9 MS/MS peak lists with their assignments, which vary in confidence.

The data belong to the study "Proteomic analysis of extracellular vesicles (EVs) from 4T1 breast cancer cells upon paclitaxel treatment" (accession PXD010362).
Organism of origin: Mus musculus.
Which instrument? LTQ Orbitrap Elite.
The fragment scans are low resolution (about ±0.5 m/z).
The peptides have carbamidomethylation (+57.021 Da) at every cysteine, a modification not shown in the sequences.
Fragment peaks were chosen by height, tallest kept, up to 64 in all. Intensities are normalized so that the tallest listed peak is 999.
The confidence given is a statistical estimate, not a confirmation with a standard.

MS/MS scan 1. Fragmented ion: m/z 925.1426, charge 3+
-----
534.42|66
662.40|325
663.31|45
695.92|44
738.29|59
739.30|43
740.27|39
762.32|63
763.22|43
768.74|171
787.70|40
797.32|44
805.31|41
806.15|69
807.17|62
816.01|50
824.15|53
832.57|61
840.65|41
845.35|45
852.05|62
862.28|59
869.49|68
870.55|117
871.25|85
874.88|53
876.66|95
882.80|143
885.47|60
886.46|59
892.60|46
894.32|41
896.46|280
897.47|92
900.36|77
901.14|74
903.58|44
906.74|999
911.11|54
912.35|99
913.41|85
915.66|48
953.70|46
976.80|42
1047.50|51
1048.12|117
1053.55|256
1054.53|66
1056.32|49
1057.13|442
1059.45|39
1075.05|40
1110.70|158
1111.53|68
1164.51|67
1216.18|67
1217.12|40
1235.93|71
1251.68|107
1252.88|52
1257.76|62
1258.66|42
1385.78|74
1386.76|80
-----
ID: ILEDRLEALGFQHSCINDYRPVK [almost certain, 98%]
Mods: only the fixed ones
Formula: C122H193N35O37S
Calculated mass: 2772.4017 Da
Intensity explained: 31%
Precursor neutral mass: 2772.406 Da
Order taken from the database: I1-D4, R5-E7, A8-L9, I16-D18, Y19-R20, P21-K23
Fragment matches: {"y5": 662.40, "y5 isotope": 663.31, "y19³⁺": 768.74, "y13²⁺": 832.57, "b7": 869.49, "b15-H2O²⁺ or b22³⁺": 876.66, "b15²⁺": 885.47, "b9": 1053.55, "b9 isotope": 1054.53, "b10": 1110.70, "b10 isotope": 1111.53, "y9": 1164.51, "b20²⁺": 1216.18, "y10": 1251.68, "y10 isotope": 1252.88, "b11": 1257.76, "b11 isotope": 1258.66, "b12": 1385.78, "b12 isotope": 1386.76}

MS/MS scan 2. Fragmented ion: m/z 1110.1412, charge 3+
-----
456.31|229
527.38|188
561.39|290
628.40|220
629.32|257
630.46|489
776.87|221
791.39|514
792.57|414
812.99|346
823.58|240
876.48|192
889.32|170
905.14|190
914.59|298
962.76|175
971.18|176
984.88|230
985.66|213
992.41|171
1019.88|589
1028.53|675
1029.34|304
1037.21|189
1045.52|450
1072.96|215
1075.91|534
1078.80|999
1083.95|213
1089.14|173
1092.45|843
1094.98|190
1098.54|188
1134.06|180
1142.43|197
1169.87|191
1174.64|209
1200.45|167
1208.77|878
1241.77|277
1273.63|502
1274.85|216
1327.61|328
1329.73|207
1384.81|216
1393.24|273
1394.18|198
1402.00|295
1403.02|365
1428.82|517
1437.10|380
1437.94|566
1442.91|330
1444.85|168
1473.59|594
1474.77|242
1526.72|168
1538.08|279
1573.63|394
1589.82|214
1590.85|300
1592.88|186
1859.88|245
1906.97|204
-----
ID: no confident match
Precursor neutral mass: 3327.402 Da

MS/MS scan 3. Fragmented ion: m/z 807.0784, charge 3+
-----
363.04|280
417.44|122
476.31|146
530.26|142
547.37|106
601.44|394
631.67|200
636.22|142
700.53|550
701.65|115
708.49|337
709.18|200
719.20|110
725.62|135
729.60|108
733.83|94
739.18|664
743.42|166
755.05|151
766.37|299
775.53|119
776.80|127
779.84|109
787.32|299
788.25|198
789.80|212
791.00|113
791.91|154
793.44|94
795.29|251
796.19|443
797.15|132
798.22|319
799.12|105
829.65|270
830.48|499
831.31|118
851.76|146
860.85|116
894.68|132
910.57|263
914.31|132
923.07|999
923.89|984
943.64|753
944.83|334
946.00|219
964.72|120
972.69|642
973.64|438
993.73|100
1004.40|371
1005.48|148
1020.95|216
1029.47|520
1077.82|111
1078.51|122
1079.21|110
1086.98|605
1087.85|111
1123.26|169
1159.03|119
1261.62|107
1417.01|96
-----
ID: SCDLVGEKDKESKNEVALLER [almost certain, 98%]
Mods: only the fixed ones
Formula: C100H171N29O38S
Calculated mass: 2418.2061 Da
Intensity explained: 56%
Precursor neutral mass: 2418.213 Da
Order taken from the database: S1-C2, E7-K8, K10-E11, S12-K13, L19-E20
Fragment matches: {"b3": 363.04, "y3": 417.44, "b4": 476.31, "y4": 530.26, "a5": 547.37, "y5": 601.44, "b11²⁺": 631.67, "y6": 700.53, "y6 isotope": 701.65, "y12²⁺": 708.49, "b13²⁺": 739.18, "y13²⁺": 766.37, "b14²⁺": 796.19, "y7": 829.65, "b15²⁺": 860.85, "y15²⁺": 894.68, "y16²⁺": 923.07, "y8": 943.64, "y8 isotope": 944.83, "y17²⁺": 972.69, "b9": 1004.40, "b9 isotope": 1005.48, "y18²⁺": 1029.47, "y19-H2O²⁺": 1077.82, "y19²⁺": 1086.98, "b20²⁺": 1123.26, "b11": 1261.62}

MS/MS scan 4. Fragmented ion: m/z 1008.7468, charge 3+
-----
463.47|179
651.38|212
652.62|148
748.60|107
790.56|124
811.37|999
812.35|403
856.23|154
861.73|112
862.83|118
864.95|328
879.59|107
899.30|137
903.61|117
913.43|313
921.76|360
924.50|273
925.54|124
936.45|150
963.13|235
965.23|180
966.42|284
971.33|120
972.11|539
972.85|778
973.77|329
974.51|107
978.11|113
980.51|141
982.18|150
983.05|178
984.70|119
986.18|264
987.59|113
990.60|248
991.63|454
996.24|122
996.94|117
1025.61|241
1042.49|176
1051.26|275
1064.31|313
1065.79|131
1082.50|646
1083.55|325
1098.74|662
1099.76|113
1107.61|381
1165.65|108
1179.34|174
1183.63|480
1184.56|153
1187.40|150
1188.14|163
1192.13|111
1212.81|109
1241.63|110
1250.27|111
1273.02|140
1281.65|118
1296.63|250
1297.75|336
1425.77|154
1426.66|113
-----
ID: DNHCWGESPEDCQILTGTICTSGCAR [almost certain, 99%]
Mods: only the fixed ones
Formula: C120H186N38O46S4
Calculated mass: 3023.2266 Da
Intensity explained: 46%
Precursor neutral mass: 3023.219 Da
Order taken from the database: D1-E7, S8-I14, T21-S22, G23-A25
Fragment matches: {"y4": 463.47, "y6": 651.38, "y7": 811.37, "y7 isotope": 812.35, "b14²⁺": 864.95, "b7": 899.30, "b15²⁺": 921.76, "y8": 924.50, "y8 isotope": 925.54, "b17-H2O²⁺": 991.63, "y9": 1025.61, "b18²⁺": 1051.26, "y10": 1082.50, "b19-H2O²⁺": 1098.74, "b19²⁺": 1107.61, "y11-H2O": 1165.65, "y11": 1183.63, "y11 isotope": 1184.56, "b22²⁺": 1281.65, "y12": 1296.63, "b25²⁺": 1425.77}

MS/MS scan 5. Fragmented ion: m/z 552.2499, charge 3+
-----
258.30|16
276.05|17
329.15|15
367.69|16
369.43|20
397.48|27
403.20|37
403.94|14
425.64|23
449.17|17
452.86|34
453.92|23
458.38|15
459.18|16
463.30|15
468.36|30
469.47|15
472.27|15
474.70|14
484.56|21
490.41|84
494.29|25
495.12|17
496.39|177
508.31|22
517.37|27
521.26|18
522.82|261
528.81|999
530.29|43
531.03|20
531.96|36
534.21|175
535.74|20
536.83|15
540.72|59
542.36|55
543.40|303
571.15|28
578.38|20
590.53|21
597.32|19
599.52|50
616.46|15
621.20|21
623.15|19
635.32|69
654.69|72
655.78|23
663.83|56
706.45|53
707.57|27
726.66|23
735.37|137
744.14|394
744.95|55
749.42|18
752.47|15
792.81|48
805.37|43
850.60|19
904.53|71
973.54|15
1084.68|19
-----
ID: APCEIPHTQGQCEK [almost certain, 99%]
Mods: only the fixed ones
Formula: C67H107N21O24S2
Calculated mass: 1653.7239 Da
Intensity explained: 58%
Precursor neutral mass: 1653.728 Da
Order taken from the database: T8-Q9, G10-K14
Fragment matches: {"b7²⁺": 403.20, "y7²⁺": 425.64, "y12-H2O³⁺": 490.41, "y8²⁺": 494.29, "y12³⁺": 496.39, "y13-H2O³⁺": 522.82, "y13³⁺": 528.81, "y9-NH3²⁺ or y9-H2O²⁺": 534.21, "b5": 571.15, "y10²⁺": 599.52, "y5": 621.20, "y11²⁺": 663.83, "y12²⁺": 744.14, "b7": 805.37}

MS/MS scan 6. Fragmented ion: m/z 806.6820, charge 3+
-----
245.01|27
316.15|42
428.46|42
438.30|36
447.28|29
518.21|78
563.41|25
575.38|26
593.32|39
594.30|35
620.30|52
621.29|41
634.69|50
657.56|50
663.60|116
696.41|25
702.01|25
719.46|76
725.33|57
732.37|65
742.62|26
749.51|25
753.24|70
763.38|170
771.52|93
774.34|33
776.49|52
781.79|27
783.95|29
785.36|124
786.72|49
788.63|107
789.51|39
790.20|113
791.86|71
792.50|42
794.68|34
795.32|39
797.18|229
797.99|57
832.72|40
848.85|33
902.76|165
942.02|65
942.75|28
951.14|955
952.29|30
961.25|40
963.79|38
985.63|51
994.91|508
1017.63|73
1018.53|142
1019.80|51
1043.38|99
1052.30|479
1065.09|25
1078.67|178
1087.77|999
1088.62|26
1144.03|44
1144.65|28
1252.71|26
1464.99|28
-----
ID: not identified
Precursor neutral mass: 2417.024 Da

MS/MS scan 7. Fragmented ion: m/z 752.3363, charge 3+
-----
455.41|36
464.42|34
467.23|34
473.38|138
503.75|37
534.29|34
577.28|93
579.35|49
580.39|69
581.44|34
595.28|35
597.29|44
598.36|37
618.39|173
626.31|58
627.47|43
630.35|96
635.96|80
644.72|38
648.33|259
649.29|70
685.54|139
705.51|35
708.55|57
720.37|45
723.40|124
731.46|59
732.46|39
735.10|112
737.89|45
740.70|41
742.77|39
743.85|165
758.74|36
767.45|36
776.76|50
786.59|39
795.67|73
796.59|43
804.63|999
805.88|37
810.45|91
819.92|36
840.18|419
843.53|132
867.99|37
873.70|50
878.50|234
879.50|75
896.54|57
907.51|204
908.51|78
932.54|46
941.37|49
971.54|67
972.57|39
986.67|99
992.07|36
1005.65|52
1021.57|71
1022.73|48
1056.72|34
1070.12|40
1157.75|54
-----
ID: unidentified
Precursor neutral mass: 2253.987 Da

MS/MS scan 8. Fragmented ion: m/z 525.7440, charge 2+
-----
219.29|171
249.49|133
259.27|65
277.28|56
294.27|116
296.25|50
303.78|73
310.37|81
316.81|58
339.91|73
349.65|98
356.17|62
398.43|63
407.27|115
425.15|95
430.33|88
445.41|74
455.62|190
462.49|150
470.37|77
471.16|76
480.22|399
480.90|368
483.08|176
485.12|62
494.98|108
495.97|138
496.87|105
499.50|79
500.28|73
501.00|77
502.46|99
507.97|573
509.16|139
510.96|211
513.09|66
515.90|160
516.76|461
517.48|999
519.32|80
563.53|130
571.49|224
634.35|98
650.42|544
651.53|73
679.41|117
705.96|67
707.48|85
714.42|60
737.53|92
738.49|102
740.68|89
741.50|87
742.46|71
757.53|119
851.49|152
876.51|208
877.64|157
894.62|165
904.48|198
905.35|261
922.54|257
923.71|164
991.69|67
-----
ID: RHGETCYK [almost certain, 98%]
Mods: only the fixed ones
Formula: C43H67N15O14S
Calculated mass: 1049.4713 Da
Intensity explained: 24%
Precursor neutral mass: 1049.473 Da
Order taken from the database: G3-E4
Fragment matches: {"b2-NH3": 277.28, "b2": 294.27, "y2": 310.37, "b4-H2O": 462.49, "y3": 470.37, "b4": 480.22, "prec-H2O²⁺": 516.76, "b5-H2O": 563.53, "y4": 571.49, "y6": 757.53, "y7-H2O or a7": 876.51, "y7": 894.62, "b7": 904.48}

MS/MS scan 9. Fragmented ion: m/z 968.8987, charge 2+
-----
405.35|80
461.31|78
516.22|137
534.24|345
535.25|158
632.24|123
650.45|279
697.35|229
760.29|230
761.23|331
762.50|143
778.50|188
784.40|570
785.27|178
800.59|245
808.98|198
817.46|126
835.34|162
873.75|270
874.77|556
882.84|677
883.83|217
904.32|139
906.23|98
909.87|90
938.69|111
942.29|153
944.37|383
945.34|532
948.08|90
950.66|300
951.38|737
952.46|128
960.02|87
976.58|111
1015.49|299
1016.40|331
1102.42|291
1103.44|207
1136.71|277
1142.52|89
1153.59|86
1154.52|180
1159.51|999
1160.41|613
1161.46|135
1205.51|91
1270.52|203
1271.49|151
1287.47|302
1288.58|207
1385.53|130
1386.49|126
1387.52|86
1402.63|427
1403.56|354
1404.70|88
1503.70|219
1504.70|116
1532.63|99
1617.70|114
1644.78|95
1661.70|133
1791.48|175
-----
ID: TAFNTDQGSACSYEEEK [almost certain, 99%]
Mods: only the fixed ones
Formula: C79H117N21O34S
Calculated mass: 1935.7793 Da
Intensity explained: 57%
Precursor neutral mass: 1935.783 Da
Order taken from the database: T1-A2, E16-K17
Fragment matches: {"y3": 405.35, "y4-H2O": 516.22, "y4": 534.24, "b5": 535.25, "b6-H2O": 632.24, "b6": 650.45, "y5": 697.35, "b7-H2O": 760.29, "b7": 778.50, "y6": 784.40, "y6 isotope": 785.27, "b8-H2O": 817.46, "b8": 835.34, "y15²⁺": 882.84, "y7": 944.37, "prec-H2O²⁺": 960.02, "y8": 1015.49, "y9": 1102.42, "y9 isotope": 1103.44, "y10-NH3": 1142.52, "b11": 1153.59, "y10": 1159.51, "y10 isotope": 1160.41, "y11-NH3": 1270.52, "y11-NH3 isotope": 1271.49, "y11": 1287.47, "y11 isotope": 1288.58, "y12-NH3 or b13-H2O": 1385.53, "y12": 1402.63, "y13": 1503.70, "y13 isotope": 1504.70, "b14": 1532.63, "y14": 1617.70, "b15": 1661.70}